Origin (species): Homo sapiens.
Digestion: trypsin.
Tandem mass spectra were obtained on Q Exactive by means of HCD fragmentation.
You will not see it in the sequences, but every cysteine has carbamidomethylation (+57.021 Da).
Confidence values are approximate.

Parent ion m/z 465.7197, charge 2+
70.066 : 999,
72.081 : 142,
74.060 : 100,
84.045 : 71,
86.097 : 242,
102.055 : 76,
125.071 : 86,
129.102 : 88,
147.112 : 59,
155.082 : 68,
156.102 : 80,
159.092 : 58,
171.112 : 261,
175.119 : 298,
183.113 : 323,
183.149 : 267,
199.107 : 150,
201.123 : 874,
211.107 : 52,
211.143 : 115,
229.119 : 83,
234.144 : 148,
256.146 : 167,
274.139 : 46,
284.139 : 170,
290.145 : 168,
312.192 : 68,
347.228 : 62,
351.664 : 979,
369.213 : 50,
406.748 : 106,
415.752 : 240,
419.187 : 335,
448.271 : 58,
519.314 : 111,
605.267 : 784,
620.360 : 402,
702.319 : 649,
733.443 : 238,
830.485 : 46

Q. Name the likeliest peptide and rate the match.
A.
* EVPWEDR	0.99

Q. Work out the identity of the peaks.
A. imm. P (70.066) | imm. V (72.081) | imm. E-H2O (84.045) | a1 (102.055) | imm. W (159.092) | y1 (175.119) | a2 (201.123) | b2-H2O (211.107) | b2 (229.119) | int PW-CO (256.146) | int PW (284.139) | y2 (290.145) | y5++ (351.664) | y3 (419.187) | y4 (605.267) | y5 (702.319)

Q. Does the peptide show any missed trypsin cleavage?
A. It has none.

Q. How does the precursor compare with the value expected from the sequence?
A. Referenced to the computed m/z of 465.7194, the error is +0.6 ppm.